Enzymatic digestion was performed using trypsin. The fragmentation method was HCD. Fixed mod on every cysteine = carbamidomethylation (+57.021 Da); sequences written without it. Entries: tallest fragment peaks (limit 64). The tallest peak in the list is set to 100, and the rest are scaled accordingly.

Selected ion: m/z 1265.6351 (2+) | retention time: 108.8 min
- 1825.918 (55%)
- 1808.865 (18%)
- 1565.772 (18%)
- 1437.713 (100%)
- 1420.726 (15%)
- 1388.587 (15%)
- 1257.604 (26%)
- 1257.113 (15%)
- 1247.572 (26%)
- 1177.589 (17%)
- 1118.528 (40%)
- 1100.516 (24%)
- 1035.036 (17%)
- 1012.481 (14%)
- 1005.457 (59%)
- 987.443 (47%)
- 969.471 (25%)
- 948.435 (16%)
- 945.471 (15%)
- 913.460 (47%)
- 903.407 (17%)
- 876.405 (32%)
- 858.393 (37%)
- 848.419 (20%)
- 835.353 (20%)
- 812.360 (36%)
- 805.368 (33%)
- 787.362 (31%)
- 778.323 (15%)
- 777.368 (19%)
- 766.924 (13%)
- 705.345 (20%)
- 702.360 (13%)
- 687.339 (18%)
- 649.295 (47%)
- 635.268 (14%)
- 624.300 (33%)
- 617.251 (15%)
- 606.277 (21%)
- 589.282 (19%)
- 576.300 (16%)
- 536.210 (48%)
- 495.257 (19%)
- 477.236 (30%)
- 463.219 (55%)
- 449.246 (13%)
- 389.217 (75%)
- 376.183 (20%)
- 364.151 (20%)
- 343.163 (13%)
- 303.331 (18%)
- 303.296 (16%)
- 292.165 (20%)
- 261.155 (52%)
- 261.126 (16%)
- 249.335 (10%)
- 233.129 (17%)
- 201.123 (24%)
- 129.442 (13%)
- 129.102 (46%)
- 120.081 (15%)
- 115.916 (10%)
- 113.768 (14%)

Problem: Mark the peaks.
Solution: 261.155 (y2+), 376.183 (y3+), 536.210 (y4+), 649.295 (y5+), 812.360 (y6+), 1012.481 (y8+), 1437.713 (y12+), 1825.918 (y15+), 913.460 (y15++), 201.123 (b2+), 463.219 (b4+), 576.300 (b5+), 705.345 (b6+), 129.102 (y1-H2O+), 1808.865 (y15-NH3+), 969.471 (y16-NH3++), 687.339 (b6-H2O+), 1257.113 (parent-NH3++), 364.151 (internal TFD), 389.217 (internal PYK), 477.236 (internal TFDI), 120.081 (imm F), 1257.604 (parent-NH3++ 13C)

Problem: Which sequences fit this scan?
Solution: VTFDIEPYKPINTSLYLCDNK
Est. probability: 0.99

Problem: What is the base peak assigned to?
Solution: Identity of m/z 1437.713: y12+ - the last 12 residues (PINTSLYLCDNK), charge 1+.

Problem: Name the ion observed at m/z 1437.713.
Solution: The ion observed at m/z 1437.713 is y12+. It represents the last 12 residues (PINTSLYLCDNK), charge 1+.

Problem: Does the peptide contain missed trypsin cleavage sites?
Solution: The peptide contains none.